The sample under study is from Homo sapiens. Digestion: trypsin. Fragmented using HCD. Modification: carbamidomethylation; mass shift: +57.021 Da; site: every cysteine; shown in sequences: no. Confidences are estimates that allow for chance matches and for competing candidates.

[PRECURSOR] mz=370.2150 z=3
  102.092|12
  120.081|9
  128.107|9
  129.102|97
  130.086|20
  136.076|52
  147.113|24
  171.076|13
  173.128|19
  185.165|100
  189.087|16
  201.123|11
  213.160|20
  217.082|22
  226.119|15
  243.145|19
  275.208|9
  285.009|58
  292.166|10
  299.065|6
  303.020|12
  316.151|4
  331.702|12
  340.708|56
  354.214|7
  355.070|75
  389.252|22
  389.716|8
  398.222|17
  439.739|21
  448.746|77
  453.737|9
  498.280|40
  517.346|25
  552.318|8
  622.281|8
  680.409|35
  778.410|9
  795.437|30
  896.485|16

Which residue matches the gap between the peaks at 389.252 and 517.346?
Gap: 128.094 | Match: lysine (K) | Residue mass: 128.095

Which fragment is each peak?
147.11 = y1, 275.21 = y2, 389.25 = y3, 517.35 = y4, 680.41 = y5, 340.71 = y5++, 795.44 = y6, 398.22 = y6++, 896.49 = y7, 448.75 = y7++, 498.28 = y8++, 213.16 = b2, 129.10 = y1-H2O, 130.09 = y1-NH3, 778.41 = y6-NH3, 439.74 = y7-H2O++, 185.17 = a2, 173.13 = int. VT-CO, 189.09 = int. TD-CO, 201.12 = int. VT, 217.08 = int. TD, 243.15 = int. KN, 292.17 = int. YK, 316.15 = int. VTD, 136.08 = immonium Y

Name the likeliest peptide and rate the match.
- LVTDYKNKK	90%